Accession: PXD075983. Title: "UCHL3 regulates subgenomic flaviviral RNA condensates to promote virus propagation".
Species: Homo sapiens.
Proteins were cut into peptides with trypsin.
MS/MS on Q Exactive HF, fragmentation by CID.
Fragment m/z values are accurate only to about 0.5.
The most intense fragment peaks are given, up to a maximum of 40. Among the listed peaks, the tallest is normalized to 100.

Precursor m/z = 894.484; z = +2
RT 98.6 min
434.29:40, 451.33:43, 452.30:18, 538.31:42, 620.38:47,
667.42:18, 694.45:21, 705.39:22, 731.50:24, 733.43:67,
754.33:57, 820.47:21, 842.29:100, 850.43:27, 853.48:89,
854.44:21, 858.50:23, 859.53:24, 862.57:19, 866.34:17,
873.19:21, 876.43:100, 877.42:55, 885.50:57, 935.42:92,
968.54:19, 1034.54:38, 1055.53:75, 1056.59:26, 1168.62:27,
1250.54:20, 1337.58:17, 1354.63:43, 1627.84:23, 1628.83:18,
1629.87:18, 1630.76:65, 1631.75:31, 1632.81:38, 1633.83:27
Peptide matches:
1. (tmtpro)-EWISDVSESK(tmtpro) | 99%
Modifications: a TMTpro tag on the N-terminus and a TMTpro tag on K10; Formula: C67[13C]14H128N14[15N]4O26; Bonds covered: 9 of 9
Peak labels: b1 434.29; y1 451.33; y1 M+1 452.30; y2 538.31; b2 620.38; y3 667.42; a3 705.39; b3 733.43; y4 754.33; b4 820.47; y5 853.48; y5 M+1 854.44; p-H2O++ 885.50; b5 935.42; y6 968.54; b6 1034.54; y7 1055.53; y7 M+1 1056.59; y8 1168.62; b8 1250.54; b9 1337.58; y9 1354.63